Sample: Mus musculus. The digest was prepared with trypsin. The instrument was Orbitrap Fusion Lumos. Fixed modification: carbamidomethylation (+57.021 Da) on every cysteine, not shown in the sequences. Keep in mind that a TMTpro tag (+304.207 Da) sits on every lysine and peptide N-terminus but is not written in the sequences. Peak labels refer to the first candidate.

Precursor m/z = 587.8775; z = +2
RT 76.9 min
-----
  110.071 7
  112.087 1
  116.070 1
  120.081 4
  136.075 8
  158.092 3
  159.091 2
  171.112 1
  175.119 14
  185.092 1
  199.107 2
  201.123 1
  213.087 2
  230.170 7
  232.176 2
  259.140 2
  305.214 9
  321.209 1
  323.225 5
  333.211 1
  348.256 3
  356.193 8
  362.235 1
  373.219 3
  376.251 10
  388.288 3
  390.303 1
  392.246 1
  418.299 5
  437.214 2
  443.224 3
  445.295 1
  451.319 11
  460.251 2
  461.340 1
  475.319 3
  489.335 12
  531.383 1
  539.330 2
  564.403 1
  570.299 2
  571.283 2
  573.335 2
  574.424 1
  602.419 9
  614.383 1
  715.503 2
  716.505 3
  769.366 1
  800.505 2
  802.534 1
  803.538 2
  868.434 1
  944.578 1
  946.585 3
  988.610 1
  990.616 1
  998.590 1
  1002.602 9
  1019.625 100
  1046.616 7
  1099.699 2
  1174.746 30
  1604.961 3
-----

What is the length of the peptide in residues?
8 residues long.

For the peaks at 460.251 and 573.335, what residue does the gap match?
A residue mass of 113.084, that of leucine or isoleucine (L/I), matches the observed gap of 113.084.

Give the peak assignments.
112.087  R-NH3 immonium
158.092  y1-NH3
175.119  y1
259.140  y2-NH3
305.214  intact tag
348.256  a1
356.193  y3-NH3
373.219  y3
376.251  b1
443.224  y4-NH3
460.251  y4
461.340  a2
489.335  b2
573.335  y5
574.424  a3
602.419  b3
715.503  b4
802.534  b5
1174.746  p

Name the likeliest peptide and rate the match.
ALILSPTR
Conf.: firm

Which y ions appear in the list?
y1, y3, y4 and y5.

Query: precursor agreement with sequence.
We calculate m/z 587.8776, so the error is -0.1 ppm.